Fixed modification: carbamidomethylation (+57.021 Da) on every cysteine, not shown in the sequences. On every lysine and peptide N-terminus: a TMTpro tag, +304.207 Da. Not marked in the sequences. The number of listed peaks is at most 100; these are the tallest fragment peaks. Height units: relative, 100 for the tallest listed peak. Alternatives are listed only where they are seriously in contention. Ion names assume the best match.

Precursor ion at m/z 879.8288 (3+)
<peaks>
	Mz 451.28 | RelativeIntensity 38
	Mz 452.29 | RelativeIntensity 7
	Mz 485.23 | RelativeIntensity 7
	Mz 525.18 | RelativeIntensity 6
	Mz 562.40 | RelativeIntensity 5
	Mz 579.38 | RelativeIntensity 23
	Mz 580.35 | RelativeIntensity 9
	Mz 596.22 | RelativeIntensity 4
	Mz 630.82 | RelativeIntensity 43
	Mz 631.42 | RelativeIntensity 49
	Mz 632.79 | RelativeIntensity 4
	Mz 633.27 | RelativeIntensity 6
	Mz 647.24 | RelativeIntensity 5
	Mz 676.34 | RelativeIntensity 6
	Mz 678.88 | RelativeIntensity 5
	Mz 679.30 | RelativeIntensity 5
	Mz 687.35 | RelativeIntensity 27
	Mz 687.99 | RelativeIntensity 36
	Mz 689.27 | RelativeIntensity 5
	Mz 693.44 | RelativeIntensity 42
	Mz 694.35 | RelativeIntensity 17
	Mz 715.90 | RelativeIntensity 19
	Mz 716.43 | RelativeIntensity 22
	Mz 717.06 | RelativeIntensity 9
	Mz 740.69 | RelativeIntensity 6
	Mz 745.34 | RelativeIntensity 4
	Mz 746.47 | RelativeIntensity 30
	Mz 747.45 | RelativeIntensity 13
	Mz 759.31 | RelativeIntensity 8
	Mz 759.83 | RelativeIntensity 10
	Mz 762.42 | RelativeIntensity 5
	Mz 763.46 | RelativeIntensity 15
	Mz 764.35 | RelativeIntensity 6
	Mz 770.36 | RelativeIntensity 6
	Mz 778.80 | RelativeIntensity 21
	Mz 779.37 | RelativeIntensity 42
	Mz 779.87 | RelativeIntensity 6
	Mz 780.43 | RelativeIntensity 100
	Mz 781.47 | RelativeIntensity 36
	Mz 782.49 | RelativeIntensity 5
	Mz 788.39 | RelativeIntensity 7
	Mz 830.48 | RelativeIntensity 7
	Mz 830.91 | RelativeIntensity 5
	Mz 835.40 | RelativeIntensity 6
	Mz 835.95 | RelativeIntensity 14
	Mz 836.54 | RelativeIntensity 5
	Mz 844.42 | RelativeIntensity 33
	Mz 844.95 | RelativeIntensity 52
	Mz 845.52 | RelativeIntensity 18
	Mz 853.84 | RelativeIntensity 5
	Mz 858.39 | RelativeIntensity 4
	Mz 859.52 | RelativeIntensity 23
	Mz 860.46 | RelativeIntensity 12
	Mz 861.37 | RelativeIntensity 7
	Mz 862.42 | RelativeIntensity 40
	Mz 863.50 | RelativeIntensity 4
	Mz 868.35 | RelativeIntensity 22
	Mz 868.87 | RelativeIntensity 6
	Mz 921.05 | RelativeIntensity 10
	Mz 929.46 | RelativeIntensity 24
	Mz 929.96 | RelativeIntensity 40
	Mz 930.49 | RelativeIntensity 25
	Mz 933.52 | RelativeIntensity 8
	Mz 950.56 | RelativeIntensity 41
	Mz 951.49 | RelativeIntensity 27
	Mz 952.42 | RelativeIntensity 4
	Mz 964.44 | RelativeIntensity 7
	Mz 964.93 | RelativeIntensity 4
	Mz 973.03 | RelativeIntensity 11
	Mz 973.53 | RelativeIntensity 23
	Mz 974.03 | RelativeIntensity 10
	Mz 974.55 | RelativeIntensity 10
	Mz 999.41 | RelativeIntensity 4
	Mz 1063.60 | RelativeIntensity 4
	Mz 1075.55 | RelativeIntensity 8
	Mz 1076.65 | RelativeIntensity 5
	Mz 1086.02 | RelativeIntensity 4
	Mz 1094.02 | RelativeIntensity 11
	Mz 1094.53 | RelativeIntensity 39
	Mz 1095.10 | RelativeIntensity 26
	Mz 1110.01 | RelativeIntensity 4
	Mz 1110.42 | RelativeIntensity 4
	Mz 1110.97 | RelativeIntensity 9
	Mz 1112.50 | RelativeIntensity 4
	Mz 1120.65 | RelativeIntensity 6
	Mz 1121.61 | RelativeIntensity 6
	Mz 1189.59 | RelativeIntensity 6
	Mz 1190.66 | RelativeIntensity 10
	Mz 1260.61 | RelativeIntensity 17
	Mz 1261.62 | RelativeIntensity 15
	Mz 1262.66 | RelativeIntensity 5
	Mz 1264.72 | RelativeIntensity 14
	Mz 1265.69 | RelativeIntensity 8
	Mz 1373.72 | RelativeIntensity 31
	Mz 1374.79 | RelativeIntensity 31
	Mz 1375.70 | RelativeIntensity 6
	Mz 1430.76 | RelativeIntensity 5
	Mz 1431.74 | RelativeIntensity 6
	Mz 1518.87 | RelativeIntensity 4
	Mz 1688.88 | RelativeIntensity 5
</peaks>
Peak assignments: y_4 (780.43), b_14^2+ (844.95), b_9^2+ (630.82), y_3 (693.44), y_6 (950.56), b_16^2+ (929.96), b_19^2+ (1094.53), y_1 (451.28), y_4 isotope (781.47), b_10 isotope (1374.79), b_10 (1373.72), b_4 (746.47), b_10^2+ (687.35), y_6 isotope (951.49), b_17^2+ (973.53), y_2 (579.38), b_5 (859.52), b_11^2+ or y_12-H2O^2+ (715.90), b_9 (1260.61), y_3 isotope (694.35), y_4-NH3 (763.46), b_9 isotope (1261.62), y_10 (1264.72), b_14-H2O^2+ or b_14-NH3^2+ (835.95), b_4 isotope (747.45), b_5 isotope (860.46), b_12^2+ (759.83), y_9-NH3 (1190.66), y_2 isotope (580.35), b_7 (1075.55), y_6-NH3 (933.52), y_10 isotope (1265.69), y_1 isotope (452.29), b_8 (1189.59), y_8 (1120.65), y_4-NH3 isotope (764.35), y_4-H2O (762.42), b_11 (1430.76), b_3 (647.24), y_2-NH3 (562.40), b_7 isotope (1076.65), y_10^2+ (632.79), y_7 (1063.60)
Assignment: DNLVLDTNALGSGIAVSNQK
Confidence: very strong
Alternatives: n/a
Modified residues: only the fixed ones; Calculated monoisotopic mass: 2636.4630 Da; Backbone bonds with an ion: 15 of 19; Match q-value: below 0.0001; Organism: Streptomyces formicae

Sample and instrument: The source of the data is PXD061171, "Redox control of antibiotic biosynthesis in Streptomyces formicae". The sample comes from Streptomyces formicae. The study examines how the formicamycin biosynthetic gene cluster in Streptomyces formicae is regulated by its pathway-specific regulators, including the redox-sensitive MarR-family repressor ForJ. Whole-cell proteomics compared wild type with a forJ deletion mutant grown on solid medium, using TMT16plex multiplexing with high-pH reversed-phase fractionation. Biomass from SFM agar (5 days, cellophane) lysed in SDS, chloroform/methanol precipitation, trypsin digestion in SDC, TMT16plex labelling, pooled, high-pH reversed-phase fractionation, LC-MS/MS on Orbitrap Eclipse. Sample details: material: whole-cell biomass; medium: SFM agar; time: 5 days growth. Proteins were subjected to digestion with trypsin. For these measurements the instrument was Orbitrap Eclipse and fragmentation was done by CID. Fragment m/z values are accurate only to about 0.5.